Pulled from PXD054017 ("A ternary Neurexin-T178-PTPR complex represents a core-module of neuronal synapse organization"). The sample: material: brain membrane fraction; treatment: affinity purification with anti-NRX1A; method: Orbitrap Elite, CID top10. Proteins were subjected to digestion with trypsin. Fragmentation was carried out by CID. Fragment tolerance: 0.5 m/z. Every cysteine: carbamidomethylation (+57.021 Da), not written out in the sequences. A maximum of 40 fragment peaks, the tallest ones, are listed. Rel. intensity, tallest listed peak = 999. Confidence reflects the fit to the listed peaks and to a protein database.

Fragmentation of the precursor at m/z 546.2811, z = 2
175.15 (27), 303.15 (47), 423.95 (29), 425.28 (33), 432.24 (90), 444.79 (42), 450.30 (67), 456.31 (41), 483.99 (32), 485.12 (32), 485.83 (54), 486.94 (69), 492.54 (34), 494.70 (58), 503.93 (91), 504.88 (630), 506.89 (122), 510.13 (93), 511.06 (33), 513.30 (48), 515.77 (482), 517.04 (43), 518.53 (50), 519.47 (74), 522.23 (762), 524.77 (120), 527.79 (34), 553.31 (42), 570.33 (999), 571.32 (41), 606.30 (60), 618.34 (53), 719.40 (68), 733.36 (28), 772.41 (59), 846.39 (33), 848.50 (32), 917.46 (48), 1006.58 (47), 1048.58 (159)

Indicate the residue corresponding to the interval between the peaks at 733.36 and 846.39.
The separation is 113.03, consistent with leucine or isoleucine (L/I) at residue mass 113.08.

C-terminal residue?
Arginine, symbol R.

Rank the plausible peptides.
YRSDPNLAR
Certainty: 0.99
Competing matches: none

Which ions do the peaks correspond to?
175.15 -> y1, 570.33 -> y5, 772.41 -> y7, 522.23 -> b4, 733.36 -> b6, 846.39 -> b7, 917.46 -> b8, 553.31 -> y5-NH3, 303.15 -> b2-NH3, 571.32 -> y5 13C

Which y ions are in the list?
y1, y5 and y7.

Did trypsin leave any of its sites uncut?
1 skipped, after R2.